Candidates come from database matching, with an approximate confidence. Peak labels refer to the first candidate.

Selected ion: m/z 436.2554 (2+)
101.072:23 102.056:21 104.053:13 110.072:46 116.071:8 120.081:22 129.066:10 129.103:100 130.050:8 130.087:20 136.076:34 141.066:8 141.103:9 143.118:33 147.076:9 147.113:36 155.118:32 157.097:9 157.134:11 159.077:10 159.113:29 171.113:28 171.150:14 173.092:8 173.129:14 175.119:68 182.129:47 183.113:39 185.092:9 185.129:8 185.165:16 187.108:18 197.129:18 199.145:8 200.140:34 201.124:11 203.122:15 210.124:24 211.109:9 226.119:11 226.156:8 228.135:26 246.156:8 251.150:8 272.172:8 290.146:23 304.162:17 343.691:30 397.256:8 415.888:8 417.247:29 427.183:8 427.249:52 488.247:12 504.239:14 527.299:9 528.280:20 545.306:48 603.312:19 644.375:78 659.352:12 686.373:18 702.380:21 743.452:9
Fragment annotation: a1 at 101.072 | imm(E) at 102.056 | y1 at 175.119 | a2 at 200.140 | b2-H2O at 210.124 | b2-NH3 at 211.109 | b2 at 228.135 | y2 at 304.162 | y3 at 417.247 | precursor-H2O++ at 427.249 | y4-H2O at 527.299 | y4-NH3 at 528.280 | y4 at 545.306 | y5 at 644.375
Leading candidate: QVVQIER
Chance of being right: 0.99
Competing matches: n/a
Mods: none
Formula: C37H66N12O12
Precursor mass error: +4.5 ppm
Backbone bonds with an ion: 5 of 6
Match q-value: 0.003
Measured neutral mass: 870.496 Da
Termini: one end was not made by the enzyme
Order taken from the database: Q1-V2

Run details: The peptides come from proteins digested with trypsin. Spectra were acquired by HCD fragmentation; the instrument was Q Exactive.